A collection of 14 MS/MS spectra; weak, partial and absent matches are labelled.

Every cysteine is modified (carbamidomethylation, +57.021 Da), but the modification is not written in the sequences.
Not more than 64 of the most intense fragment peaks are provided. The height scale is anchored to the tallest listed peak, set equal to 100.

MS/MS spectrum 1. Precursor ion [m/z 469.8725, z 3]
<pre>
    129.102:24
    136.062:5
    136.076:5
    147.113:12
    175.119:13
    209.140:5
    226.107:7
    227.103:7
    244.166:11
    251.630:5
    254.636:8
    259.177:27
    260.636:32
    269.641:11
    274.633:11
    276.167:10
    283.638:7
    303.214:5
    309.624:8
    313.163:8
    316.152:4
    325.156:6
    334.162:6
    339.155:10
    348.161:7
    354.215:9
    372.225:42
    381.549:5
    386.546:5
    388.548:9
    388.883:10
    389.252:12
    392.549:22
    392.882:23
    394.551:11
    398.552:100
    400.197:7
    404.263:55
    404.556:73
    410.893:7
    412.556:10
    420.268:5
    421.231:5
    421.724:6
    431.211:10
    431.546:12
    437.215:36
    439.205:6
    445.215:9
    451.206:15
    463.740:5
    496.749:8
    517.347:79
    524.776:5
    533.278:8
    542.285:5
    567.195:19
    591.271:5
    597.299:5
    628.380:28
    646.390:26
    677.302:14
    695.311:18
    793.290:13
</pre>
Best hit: SS[Phospho]RSS[Phospho]PELTRK
Confidence: very low, 35%
Close rivals: S[Phospho]SRSS[Phospho]PELTRK, very low, 30%; SSRS[Phospho]S[Phospho]PELTRK, very low, 25%
Assigned peaks (first sequence): y1-H2O (129.10) | y1 (147.11) | y4²⁺ (259.18) | y2 (303.21) | b3-H3PO4 (313.16) | y6²⁺ (372.23) | b4-H3PO4 (400.20) | y3 (404.26) | prec-H3PO4³⁺ (437.22) | y4 (517.35) | b5-H3PO4 (567.20) | y5-H2O (628.38) | y5 (646.39) | b7-H3PO4 (793.29)

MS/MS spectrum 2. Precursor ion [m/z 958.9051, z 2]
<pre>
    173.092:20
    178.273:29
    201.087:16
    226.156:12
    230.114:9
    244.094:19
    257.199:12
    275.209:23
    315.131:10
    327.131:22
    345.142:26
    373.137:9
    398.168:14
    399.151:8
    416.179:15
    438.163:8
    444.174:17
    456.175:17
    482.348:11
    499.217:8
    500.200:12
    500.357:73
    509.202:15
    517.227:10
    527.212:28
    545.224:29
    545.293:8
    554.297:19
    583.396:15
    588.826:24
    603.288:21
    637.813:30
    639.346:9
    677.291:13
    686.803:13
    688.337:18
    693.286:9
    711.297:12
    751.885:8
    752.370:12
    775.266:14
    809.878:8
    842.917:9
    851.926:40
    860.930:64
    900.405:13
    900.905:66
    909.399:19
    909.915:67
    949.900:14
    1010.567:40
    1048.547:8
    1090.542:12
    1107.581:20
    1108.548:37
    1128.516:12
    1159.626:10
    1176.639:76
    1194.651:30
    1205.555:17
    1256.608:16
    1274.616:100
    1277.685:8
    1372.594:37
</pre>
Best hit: AEDGATPS[Phospho]PSNET[Phospho]PKKK
Confidence: high, 98%
Assigned peaks: a2 (173.09) | b2 (201.09) | int(PK) (226.16) | int(GAT) (230.11) | int(NE) (244.09) | y2-H2O (257.20) | y2 (275.21) | a4 (345.14) | b4 (373.14) | a5 (416.18) | b5 (444.17) | y4-H2O (482.35) | y4 (500.36) | a6 (517.23) | b6-H2O (527.21) | b6 (545.22) | y5-H3PO4 (583.40) | y11-H3PO4²⁺ (637.81) | y11²⁺ (686.80) | y12-H3PO4²⁺ (688.34) | b8-H3PO4 (711.30) | y14-H3PO4²⁺ (752.37) | y15-H3PO4²⁺ (809.88) | prec-H3PO4²⁺ (909.92) | prec-H2O²⁺ (949.90) | y9-H3PO4 (1010.57) | y9-H2O (1090.54) | y9 (1108.55) | y11-H3PO4 (1274.62) | y11 (1372.59)

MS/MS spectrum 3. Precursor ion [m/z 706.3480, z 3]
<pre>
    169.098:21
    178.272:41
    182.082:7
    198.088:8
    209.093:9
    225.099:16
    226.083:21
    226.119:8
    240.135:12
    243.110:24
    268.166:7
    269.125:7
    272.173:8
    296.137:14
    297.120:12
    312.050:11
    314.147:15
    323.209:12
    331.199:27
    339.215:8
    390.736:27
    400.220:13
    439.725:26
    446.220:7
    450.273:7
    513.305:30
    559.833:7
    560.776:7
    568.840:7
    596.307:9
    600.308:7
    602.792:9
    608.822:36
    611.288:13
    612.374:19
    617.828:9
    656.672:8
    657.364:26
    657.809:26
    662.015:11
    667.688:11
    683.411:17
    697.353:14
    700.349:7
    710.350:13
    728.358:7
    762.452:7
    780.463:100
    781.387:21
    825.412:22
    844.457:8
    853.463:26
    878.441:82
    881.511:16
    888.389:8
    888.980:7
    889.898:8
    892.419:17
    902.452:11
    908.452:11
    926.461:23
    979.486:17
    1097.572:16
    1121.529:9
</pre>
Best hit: unassigned

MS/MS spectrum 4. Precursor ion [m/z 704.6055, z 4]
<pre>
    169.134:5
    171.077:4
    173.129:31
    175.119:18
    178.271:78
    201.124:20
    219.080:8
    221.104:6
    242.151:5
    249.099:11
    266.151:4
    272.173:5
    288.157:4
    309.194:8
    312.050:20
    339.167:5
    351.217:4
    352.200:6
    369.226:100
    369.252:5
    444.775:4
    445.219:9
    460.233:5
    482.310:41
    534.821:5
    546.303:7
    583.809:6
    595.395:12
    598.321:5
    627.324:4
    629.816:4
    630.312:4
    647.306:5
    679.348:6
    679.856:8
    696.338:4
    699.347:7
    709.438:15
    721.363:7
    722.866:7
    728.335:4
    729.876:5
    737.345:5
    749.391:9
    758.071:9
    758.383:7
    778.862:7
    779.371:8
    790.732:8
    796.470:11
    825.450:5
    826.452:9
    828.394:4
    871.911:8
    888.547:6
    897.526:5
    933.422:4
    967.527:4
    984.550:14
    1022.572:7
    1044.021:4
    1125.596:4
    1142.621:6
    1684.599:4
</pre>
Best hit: no peptide assigned

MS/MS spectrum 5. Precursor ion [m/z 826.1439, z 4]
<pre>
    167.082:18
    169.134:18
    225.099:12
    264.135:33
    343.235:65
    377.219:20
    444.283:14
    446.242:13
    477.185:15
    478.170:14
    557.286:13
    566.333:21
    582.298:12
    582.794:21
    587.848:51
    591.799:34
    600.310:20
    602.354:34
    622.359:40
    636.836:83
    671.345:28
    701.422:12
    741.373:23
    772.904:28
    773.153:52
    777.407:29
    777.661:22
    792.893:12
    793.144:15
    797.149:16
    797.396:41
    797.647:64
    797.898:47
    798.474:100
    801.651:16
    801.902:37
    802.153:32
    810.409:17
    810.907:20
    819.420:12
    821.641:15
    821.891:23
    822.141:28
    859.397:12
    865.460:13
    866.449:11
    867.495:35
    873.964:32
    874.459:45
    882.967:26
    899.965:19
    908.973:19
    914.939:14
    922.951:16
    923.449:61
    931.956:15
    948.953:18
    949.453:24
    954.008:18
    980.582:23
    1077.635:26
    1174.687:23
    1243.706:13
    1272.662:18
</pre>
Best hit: no reliable match

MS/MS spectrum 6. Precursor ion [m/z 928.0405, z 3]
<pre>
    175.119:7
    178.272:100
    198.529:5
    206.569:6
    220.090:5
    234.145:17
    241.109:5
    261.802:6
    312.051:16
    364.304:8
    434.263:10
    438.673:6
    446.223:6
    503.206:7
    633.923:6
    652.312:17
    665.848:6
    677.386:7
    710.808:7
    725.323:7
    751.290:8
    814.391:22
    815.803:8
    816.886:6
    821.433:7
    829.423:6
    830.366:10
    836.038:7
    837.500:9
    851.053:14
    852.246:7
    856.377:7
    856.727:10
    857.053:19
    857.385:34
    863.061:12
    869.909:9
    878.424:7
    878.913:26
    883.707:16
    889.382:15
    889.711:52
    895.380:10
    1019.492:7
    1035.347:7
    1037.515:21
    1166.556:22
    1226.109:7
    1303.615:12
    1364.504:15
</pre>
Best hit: not identified

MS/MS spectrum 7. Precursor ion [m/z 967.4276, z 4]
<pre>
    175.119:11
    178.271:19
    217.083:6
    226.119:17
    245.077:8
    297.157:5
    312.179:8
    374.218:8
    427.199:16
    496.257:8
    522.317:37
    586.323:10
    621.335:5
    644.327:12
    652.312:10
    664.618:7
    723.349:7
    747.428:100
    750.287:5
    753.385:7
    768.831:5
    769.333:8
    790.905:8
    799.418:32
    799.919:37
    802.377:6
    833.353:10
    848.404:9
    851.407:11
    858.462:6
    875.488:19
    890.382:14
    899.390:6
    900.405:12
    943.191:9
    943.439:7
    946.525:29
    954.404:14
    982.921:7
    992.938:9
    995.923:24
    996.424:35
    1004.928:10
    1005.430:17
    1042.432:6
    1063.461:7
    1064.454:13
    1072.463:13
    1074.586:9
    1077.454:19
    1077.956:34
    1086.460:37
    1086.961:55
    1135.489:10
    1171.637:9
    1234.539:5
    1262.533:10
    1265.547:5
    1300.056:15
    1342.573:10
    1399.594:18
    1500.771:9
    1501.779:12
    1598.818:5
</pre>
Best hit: SSEPVREDSSGMHHENQTYPPYS[Phospho]PQAQPQPIHR
Confidence: high, 98%
Assigned peaks: y1 (175.12) | int(SE) (217.08) | int(PQ) (226.12) | int(ED) (245.08) | int(PQA) (297.16) | y2 (312.18) | y6²⁺ (374.22) | y4 (522.32) | y10²⁺ (586.32) | y6 (747.43) | int(PPYS[Phospho]PQ) (750.29) | b14²⁺ (768.83) | b14²⁺ 13C (769.33) | y14-H3PO4²⁺ (799.42) | y14-H3PO4²⁺ 13C (799.92) | b15²⁺ (833.35) | y14²⁺ (848.40) | y7-NH3 (858.46) | y7 (875.49) | b16²⁺ (890.38) | b8 (900.41) | y8 (946.53) | b17²⁺ (954.40) | b18-H2O²⁺ (995.92) | b18-H2O²⁺ 13C (996.42) | b18²⁺ (1004.93) | b18²⁺ 13C (1005.43) | y9 (1074.59) | b19-H2O²⁺ (1077.45) | b19-NH3²⁺ (1077.96) | b19²⁺ (1086.46) | b19²⁺ 13C (1086.96) | y10 (1171.64) | a12 (1234.54) | b12 (1262.53) | b13 (1399.59) | y13-H3PO4 (1500.77) | y13-H3PO4 13C (1501.78)

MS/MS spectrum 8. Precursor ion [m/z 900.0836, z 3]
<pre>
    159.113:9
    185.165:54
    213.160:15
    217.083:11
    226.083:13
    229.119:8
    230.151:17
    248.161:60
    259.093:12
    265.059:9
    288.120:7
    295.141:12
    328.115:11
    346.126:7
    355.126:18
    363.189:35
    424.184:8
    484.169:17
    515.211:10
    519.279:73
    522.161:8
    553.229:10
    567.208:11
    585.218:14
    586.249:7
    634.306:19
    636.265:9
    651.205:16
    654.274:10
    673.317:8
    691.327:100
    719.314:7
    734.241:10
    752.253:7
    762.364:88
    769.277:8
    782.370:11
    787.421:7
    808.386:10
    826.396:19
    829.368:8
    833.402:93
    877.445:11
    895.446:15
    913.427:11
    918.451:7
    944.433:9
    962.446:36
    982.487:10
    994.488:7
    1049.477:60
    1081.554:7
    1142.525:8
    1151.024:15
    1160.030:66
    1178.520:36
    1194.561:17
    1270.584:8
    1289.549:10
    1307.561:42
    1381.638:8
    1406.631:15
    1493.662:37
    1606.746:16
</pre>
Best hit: LVPS[Phospho]QEETKLSVEESEAAGDGVDTK
Confidence: fairly high, 90%
Close rivals: LVPSQEET[Phospho]KLSVEESEAAGDGVDTK, very low, 5%
Assigned peaks (first sequence): a2 (185.17) | b2 (213.16) | int(ES) (217.08) | int(VE) (229.12) | y2-H2O (230.15) | y2 (248.16) | int(EE) (259.09) | int(PS[Phospho]) (265.06) | int(SEA) (288.12) | int(EES-H2O) (328.12) | int(EES) (346.13) | y3 (363.19) | y5 (519.28) | int(PS[Phospho]QE) (522.16) | y6 (634.31) | int(PS[Phospho]QEE) (651.21) | y7-H2O (673.32) | y7 (691.33) | int(PS[Phospho]QEET) (752.25) | y8 (762.36) | y23³⁺ (829.37) | y9 (833.40) | y18²⁺ (918.45) | y10-H2O (944.43) | y10 (962.45) | y11 (1049.48) | b22-NH3²⁺ (1160.03) | y12 (1178.52) | y23-H3PO4²⁺ (1194.56) | y13-H2O (1289.55) | y13 (1307.56) | y14 (1406.63) | y15 (1493.66) | y16 (1606.75)

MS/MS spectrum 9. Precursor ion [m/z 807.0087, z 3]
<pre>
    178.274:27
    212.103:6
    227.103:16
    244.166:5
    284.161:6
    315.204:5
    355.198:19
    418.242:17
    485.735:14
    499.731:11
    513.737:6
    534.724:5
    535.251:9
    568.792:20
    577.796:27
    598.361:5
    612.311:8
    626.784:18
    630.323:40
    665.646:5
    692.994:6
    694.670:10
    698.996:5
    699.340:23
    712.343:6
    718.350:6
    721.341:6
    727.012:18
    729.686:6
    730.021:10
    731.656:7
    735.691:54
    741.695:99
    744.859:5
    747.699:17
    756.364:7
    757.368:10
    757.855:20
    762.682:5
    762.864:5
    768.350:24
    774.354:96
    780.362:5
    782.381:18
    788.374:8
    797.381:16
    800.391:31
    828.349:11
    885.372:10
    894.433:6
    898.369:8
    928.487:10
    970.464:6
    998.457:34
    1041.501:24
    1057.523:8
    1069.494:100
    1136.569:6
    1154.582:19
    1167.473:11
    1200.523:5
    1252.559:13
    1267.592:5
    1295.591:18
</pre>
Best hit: AAS[Phospho]DTERDGLAPEKTS[Phospho]PDRDK
Confidence: medium, 80%
Close rivals: AASDT[Phospho]ERDGLAPEKTS[Phospho]PDRDK, very low, 20%
Assigned peaks (first sequence): b3-H3PO4 (212.10) | int(PE) (227.10) | int(PEK) (355.20) | y3 (418.24) | b10-H3PO4²⁺ (499.73) | y8²⁺ (513.74) | b11-H3PO4²⁺ (535.25) | y10-H3PO4²⁺ (577.80) | y5-H2O (612.31) | y10²⁺ (626.78) | y5 (630.32) | y6-H3PO4 (699.34) | b14-H3PO4²⁺ (712.34) | b15-H3PO4²⁺ (762.86) | prec-H3PO4³⁺ (774.35) | y7-H3PO4 (800.39) | b8-H3PO4 (828.35) | b9-H3PO4 (885.37) | y7 (898.37) | y8-H3PO4 (928.49) | b10-H3PO4 (998.46) | y9-H3PO4 (1057.52) | b11-H3PO4 (1069.49) | y10-H3PO4 (1154.58) | b11 (1167.47) | y10 (1252.56) | b13-H3PO4 (1295.59)

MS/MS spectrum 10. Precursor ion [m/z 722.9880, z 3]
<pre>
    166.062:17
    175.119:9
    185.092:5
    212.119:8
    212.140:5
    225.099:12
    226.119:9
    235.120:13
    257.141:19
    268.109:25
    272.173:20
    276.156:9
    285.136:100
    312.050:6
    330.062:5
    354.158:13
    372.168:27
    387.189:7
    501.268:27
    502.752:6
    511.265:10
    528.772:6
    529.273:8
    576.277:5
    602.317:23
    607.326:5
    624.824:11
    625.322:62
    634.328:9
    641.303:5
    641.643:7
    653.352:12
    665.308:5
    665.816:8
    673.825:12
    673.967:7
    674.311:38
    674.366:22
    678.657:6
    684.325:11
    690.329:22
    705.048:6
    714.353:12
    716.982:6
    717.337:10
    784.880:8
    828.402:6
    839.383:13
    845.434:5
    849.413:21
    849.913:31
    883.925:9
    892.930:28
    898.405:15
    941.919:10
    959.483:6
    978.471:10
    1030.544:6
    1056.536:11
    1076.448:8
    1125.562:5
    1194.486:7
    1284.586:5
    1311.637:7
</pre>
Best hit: FHSPSTTWS[Phospho]PNKDTPQEK
Confidence: fairly high, 95%
Assigned peaks: int(SP) (185.09) | int(HS) (225.10) | int(PQ) (226.12) | a2 (257.14) | y2 (276.16) | b2 (285.14) | b3-H2O (354.16) | b3 (372.17) | y3-NH3 (387.19) | y4 (501.27) | y9²⁺ (528.77) | y5 (602.32) | y17³⁺ (673.97) | prec-H3PO4³⁺ (690.33) | prec-H2O³⁺ (716.98) | y6 (717.34) | y7 (845.43) | y15-H3PO4²⁺ (849.41) | y15-H3PO4²⁺ 13C (849.91) | y16-H3PO4²⁺ (892.93) | y15²⁺ (898.41) | y16²⁺ (941.92) | y8 (959.48) | y9 (1056.54) | y10-H3PO4 (1125.56) | y11-H3PO4 (1311.64)

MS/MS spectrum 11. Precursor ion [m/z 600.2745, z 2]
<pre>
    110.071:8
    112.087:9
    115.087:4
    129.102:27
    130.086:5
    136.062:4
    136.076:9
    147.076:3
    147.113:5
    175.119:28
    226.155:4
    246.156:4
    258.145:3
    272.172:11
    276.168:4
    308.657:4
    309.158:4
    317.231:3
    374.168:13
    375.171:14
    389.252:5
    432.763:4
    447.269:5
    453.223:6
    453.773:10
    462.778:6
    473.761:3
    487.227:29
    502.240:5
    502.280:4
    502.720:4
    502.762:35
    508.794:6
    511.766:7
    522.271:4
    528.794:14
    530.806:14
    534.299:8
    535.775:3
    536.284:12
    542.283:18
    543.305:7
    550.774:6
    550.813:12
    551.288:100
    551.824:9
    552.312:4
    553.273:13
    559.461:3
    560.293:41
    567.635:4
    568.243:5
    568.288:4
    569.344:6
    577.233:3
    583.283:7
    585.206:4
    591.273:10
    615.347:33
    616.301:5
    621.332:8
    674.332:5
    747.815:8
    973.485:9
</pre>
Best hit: unknown

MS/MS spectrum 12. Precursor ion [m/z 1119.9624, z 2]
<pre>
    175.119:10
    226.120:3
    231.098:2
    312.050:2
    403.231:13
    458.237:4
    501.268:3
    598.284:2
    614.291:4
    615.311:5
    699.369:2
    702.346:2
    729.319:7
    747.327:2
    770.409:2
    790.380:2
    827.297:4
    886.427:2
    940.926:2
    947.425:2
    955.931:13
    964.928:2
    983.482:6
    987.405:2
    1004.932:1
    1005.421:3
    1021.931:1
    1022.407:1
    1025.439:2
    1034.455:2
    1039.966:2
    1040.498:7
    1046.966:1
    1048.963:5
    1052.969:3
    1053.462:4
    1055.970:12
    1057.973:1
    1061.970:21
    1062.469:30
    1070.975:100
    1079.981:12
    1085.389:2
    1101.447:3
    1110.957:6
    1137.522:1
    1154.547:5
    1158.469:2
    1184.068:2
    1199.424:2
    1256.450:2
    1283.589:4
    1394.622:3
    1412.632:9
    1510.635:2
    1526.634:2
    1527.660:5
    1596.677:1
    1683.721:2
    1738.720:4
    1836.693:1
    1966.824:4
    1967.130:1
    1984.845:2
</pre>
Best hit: TEARSS[Phospho]DEENGPPSSPDLDR
Confidence: medium, 65%
Close rivals: TEARS[Phospho]SDEENGPPSSPDLDR, very low, 30%
Assigned peaks (first sequence): y1 (175.12) | b2 (231.10) | y3 (403.23) | b4 (458.24) | y5-NH3 (598.28) | b6-H3PO4 (614.29) | y5 (615.31) | y6 (702.35) | b7-H3PO4 (729.32) | b7 (827.30) | y8 (886.43) | y18-H3PO4²⁺ (955.93) | y9 (983.48) | b9-H3PO4 (987.41) | y10 (1040.50) | prec-H3PO4²⁺ (1070.98) | b9 (1085.39) | b10-H3PO4 (1101.45) | prec-H2O²⁺ (1110.96) | y11-NH3 (1137.52) | y11 (1154.55) | b11-H3PO4 (1158.47) | b10 (1199.42) | b11 (1256.45) | y12 (1283.59) | y13-H2O (1394.62) | y13 (1412.63) | y14-NH3 (1510.64) | b15-H3PO4 (1526.63) | y14 (1527.66) | y15-H3PO4 (1596.68) | y16-H3PO4 (1683.72) | b17-H3PO4 (1738.72) | b17 (1836.69) | b19-H3PO4 (1966.82)

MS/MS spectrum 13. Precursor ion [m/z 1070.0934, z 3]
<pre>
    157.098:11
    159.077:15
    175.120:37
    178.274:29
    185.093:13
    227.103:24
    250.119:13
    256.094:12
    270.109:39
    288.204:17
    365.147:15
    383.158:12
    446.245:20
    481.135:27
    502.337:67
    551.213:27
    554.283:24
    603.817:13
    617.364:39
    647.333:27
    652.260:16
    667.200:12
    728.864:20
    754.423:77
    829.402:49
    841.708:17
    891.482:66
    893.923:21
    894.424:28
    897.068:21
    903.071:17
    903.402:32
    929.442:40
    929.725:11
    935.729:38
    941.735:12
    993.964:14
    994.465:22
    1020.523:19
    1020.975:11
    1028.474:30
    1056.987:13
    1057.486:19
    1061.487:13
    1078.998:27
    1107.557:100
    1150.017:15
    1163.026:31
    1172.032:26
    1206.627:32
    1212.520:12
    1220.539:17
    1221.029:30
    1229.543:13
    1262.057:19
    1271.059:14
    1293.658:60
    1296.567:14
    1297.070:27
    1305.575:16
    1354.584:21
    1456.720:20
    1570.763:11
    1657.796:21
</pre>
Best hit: GTEPS[Phospho]TDGETS[Phospho]EAESNYSVSEHHDTILR
Confidence: low, 55%
Close rivals: GTEPST[Phospho]DGETS[Phospho]EAESNYSVSEHHDTILR, very low, 20%; GT[Phospho]EPSTDGETS[Phospho]EAESNYSVSEHHDTILR, very low, 15%
Assigned peaks (first sequence): b2 (159.08) | y1 (175.12) | int(EP) (227.10) | b3-H2O (270.11) | y2 (288.20) | int(SNY) (365.15) | y7²⁺ (446.25) | int(PS[Phospho]TD) (481.14) | y4 (502.34) | y9²⁺ (554.28) | y10²⁺ (603.82) | y5 (617.36) | y11²⁺ (647.33) | int(PS[Phospho]TDGE) (667.20) | y12²⁺ (728.86) | y6 (754.42) | y14²⁺ (829.40) | y7 (891.48) | y15²⁺ (893.92) | y15²⁺ 13C (894.42) | y16²⁺ (929.44) | y17²⁺ (993.96) | y17²⁺ 13C (994.47) | y8 (1020.52) | y18-H3PO4²⁺ (1028.47) | y19-H3PO4²⁺ (1079.00) | y9 (1107.56) | y21-H3PO4²⁺ (1172.03) | y10 (1206.63) | y21²⁺ (1221.03) | y22-H3PO4²⁺ (1229.54) | y11 (1293.66) | y12 (1456.72) | y13 (1570.76) | y14 (1657.80)

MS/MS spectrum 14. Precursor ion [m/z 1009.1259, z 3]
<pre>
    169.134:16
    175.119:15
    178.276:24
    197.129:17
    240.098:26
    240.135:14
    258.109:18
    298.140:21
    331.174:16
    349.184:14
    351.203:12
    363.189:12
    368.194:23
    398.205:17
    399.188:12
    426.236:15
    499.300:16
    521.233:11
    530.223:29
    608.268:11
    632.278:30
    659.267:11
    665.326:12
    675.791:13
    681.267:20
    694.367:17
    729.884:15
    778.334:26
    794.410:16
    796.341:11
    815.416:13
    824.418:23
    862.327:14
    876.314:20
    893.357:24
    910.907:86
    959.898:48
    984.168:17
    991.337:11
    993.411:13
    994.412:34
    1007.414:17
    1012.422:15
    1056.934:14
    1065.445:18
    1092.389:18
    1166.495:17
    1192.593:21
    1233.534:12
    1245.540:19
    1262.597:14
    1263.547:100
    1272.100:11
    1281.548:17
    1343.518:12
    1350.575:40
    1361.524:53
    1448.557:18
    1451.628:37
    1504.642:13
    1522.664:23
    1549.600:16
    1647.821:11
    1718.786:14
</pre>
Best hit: QEKPAEKPAETPVATSPTATDS[Phospho]TSGDSSR
Confidence: low, 45%
Close rivals: QEKPAEKPAETPVATSPTATDST[Phospho]SGDSSR, low, 45%; QEKPAEKPAETPVATSPTATDSTS[Phospho]GDSSR, very low, 5%
Assigned peaks (first sequence): int(PV-CO) (169.13) | y1 (175.12) | int(PV) (197.13) | b2-H2O (240.10) | b2 (258.11) | int(PAE) (298.14) | y3-H2O (331.17) | y3 (349.18) | b3-H2O (368.19) | int(PAET) (399.19) | int(EKPA) (426.24) | y5 (521.23) | y6 (608.27) | y13-H3PO4²⁺ (632.28) | b6-H2O (665.33) | y14-H3PO4²⁺ (675.79) | y13²⁺ (681.27) | b13-H2O²⁺ (694.37) | b14-H2O²⁺ (729.88) | y8-H3PO4 (778.33) | b7-NH3 (794.41) | b16-NH3²⁺ (824.42) | y8 (876.31) | y9-H3PO4 (893.36) | y9 (991.34) | y10-H3PO4 (994.41) | y11-H3PO4 (1065.45) | y10 (1092.39) | y12-H3PO4 (1166.50) | b11-NH3 (1192.59) | y13-H3PO4 (1263.55) | y13-H2O (1343.52) | y14-H3PO4 (1350.58) | y13 (1361.52) | y14 (1448.56) | y15-H3PO4 (1451.63) | y16-H3PO4 (1522.66) | y15 (1549.60) | b16-NH3 (1647.82) | y18-H3PO4 (1718.79)

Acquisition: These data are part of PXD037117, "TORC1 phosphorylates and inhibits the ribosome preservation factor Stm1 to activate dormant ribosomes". The study's record names Saccharomyces cerevisiae and Homo sapiens. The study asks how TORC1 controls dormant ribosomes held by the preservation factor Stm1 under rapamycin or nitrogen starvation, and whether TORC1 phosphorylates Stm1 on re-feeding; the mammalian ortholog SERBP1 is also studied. Instrument for these spectra: Orbitrap Fusion Lumos.